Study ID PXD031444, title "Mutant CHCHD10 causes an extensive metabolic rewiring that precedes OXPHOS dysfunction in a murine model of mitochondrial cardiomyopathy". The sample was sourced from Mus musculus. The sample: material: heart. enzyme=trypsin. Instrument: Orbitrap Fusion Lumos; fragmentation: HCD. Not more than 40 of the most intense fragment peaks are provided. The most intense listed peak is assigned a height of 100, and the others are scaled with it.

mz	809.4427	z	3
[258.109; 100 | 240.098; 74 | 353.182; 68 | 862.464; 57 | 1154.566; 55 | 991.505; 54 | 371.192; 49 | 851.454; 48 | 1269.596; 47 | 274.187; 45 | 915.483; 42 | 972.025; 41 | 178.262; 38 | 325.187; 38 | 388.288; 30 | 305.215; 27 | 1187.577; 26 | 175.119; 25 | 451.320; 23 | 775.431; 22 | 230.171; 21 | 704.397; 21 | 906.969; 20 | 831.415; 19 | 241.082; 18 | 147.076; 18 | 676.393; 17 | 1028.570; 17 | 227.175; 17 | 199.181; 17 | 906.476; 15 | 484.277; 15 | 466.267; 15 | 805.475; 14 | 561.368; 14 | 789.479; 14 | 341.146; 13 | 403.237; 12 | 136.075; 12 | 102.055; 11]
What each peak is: 175.119 -> y1 +R, 274.187 -> y2 +V, 704.397 -> y6, 775.431 -> y7 +A, 862.464 -> y8 +S, 991.505 -> y9 +E, 1154.566 -> y10 +Y, 1269.596 -> y11 +D, 851.454 -> y12^2 +K(+304.21), 915.483 -> y13^2 +Q, 972.025 -> y14^2 +L, 1028.570 -> y15^2 +L, 258.109 -> b2 +EQ, 371.192 -> b3 +I, 484.277 -> b4 +L, 906.476 -> y13-18^2, 906.969 -> y13-17^2, 240.098 -> b2-18, 241.082 -> b2-17, 353.182 -> b3-18, 466.267 -> b4-18, 102.055 -> a1, 199.181 -> internal IL-28, 227.175 -> internal IL, 561.368 -> internal QK(+304.21), 676.393 -> internal QK(+304.21)D, 789.479 -> internal LQK(+304.21)D, 136.075 -> Y immonium, 305.215 -> tag ion
Assignment: EQILLQK(+304.21)DYESASLTEVR (confidence 99%)
Mass error: +1.5 ppm
Bond coverage: 13 of 17
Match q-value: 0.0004
From protein: Alpha-actinin-2 (Actn2, Q9JI91)
Observed mass: 2425.306 Da
Stretches of unproven order: E1-Q2, S13-E16